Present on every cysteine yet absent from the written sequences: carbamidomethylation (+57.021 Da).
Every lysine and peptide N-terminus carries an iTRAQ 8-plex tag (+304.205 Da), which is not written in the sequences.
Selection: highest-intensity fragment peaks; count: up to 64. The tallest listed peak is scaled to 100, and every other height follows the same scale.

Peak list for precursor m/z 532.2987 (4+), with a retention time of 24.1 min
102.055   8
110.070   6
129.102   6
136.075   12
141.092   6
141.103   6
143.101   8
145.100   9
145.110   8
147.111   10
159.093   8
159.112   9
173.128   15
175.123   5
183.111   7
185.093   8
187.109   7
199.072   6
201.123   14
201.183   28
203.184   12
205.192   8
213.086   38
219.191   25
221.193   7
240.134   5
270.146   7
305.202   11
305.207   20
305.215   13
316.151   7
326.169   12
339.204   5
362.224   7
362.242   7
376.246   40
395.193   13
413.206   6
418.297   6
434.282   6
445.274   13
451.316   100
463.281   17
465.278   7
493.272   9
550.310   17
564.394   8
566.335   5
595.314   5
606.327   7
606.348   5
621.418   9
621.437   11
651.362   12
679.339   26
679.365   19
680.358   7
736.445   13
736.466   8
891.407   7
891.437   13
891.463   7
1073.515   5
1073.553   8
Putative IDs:
1) ASSEPDLSVTVN(+0.98)GLK [0.99]
PTMs: deamidation on N12 | Calculated monoisotopic mass: 2125.1728 Da | Error: -3.3 ppm | Measured neutral mass: 2125.166 Da | Stretches of unproven order: P5-D6, L7-V11
Annotated peaks: 451.316 is y1 | 564.394 is y2 | 621.418 is y3 | 736.445 is y4 | 376.246 is b1 | 463.281 is b2 | 550.310 is b3 | 679.365 is b4 | 891.437 is b6 | 434.282 is y1-NH3 | 445.274 is b2-H2O | 1073.553 is b8-H2O | 651.362 is a4 | 316.151 is DLS internal | 326.169 is PDL internal | 102.055 is imm. E

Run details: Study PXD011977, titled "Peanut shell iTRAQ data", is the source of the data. The analysed material came from Arachis hypogaea. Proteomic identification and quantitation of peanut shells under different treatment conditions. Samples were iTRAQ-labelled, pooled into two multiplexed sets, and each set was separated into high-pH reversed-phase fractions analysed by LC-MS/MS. Conditions of this sample: run type: fraction series; material: shell; extract: high-pH reversed-phase peptide fraction; itraq channels: mixed treatment conditions. Peptides were generated by digestion with trypsin. Measurements were performed with TripleTOF 5600 as the instrument.